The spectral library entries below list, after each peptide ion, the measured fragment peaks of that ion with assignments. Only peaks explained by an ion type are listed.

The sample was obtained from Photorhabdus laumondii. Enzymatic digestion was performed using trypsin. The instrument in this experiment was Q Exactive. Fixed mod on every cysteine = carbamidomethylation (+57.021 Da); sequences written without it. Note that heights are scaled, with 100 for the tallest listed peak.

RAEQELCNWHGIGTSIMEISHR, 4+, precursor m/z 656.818
233.095 6 internal-ME-CO
256.651 7 y4++
261.090 11 internal-ME
321.172 5 y5++
357.188 3 b3
382.179 3 y3-NH3
386.692 22 y6++
399.210 61 y3
443.233 5 y7++
485.248 4 b4
512.294 69 y4
600.028 4 y20++++
614.290 17 b5
623.326 10 y5-H2O
624.321 5 y5-H2O isotope
641.337 100 y5
650.839 4 y12++
662.797 13 b10++
691.307 26 b11++
719.367 9 y13++
727.373 10 b6
747.849 27 b12++
754.362 5 y6-H2O
767.353 3 b13-H2O++
772.377 97 y6
776.360 16 b13++
817.878 28 b14-H2O++
826.884 15 b14++
861.395 74 b15-H2O++
870.400 50 b15++
885.461 6 y7
887.405 5 b7
917.937 37 b16-H2O++
926.942 24 b16++
972.495 5 y8
992.461 13 b17++
1001.446 11 b8
1056.986 13 b18++
1130.560 4 y10
1159.538 5 a9
1187.527 15 b9
1324.589 7 b10
Match probability: 99%

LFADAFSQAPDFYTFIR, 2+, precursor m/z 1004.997
175.119 11 y1
187.072 4 internal-AD
191.118 3 internal-FA-CO
216.098 3 internal-SQ
219.113 8 internal-FA
233.165 26 a2
258.109 11 internal-ADA
261.160 26 b2
287.135 3 internal-SQA
288.204 4 y2
332.197 11 b3
334.140 21 internal-FAD
360.154 4 internal-PDF
405.177 17 internal-FADA
429.216 3 b4-H2O
435.272 6 y3
447.225 17 b4
490.267 11 a5
500.253 4 b5-H2O
518.261 14 b5
536.320 8 y4
620.314 5 y10-H2O++
637.336 5 a6
665.330 6 b6
699.385 8 y5
734.353 3 b7-H2O
752.363 2 b7
846.453 27 y6
880.422 3 b8
933.445 2 b9-H2O
951.458 5 b9
961.479 4 y7
1058.532 100 y8
1129.570 53 y9
1239.626 2 y10-H2O
1240.604 8 y10-NH3
1257.630 24 y10
1326.650 3 y11-H2O
1327.637 5 y11-NH3
1344.662 62 y11
1474.709 3 y12-NH3
1491.730 34 y12
1562.769 11 y13
1677.795 8 y14
1748.834 7 y15
Match probability: 99%

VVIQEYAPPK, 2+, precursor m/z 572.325
84.045 3 E-H2O immonium
84.082 8 K-NH3 immonium
86.097 82 L/I immonium
101.072 5 Q immonium
129.103 11 y1-H2O
130.087 5 y1-NH3
136.076 5 Y immonium
147.113 11 y1
171.149 78 a2
185.165 10 internal-VI-CO
199.144 57 b2
213.160 3 internal-VI
226.155 2 y2-H2O
242.150 13 internal-IQ
244.166 14 y2
258.109 4 internal-QE
312.229 4 b3
323.208 5 y3-H2O
341.219 100 y3
371.193 4 internal-IQE
407.709 7 y7-H2O++
412.256 12 y4
416.714 3 y7++
421.173 2 internal-QEY
473.258 4 y8++
492.208 3 internal-QEYA
575.319 7 y5
686.349 2 y6-H2O
704.363 22 y6
732.401 3 b6
814.410 3 y7-H2O
815.395 10 y7-NH3
832.421 26 y7
945.506 34 y8
1044.573 4 y9
Match probability: 99%

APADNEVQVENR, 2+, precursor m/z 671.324
141.102 66 a2
169.097 75 b2
175.119 11 y1
212.139 5 a3
230.078 2 internal-DN
240.134 17 b3
284.124 15 internal-PAD
289.162 20 y2
355.161 23 b4
398.167 6 internal-PADN
418.205 16 y3
469.204 4 b5
517.274 17 y4
527.207 3 internal-PADNE
587.277 7 y10++
598.247 4 b6
626.280 4 internal-PADNEV
626.798 9 y11-H2O++
635.805 100 y11++
645.332 30 y5
646.344 8 y5 isotope
662.316 6 precursor-H2O++
744.401 25 y6
873.445 25 y7
987.485 41 y8
1085.496 7 y9-NH3
1102.512 59 y9
1156.517 4 y10-NH3
1173.551 62 y10
1270.593 2 y11
Match probability: 99%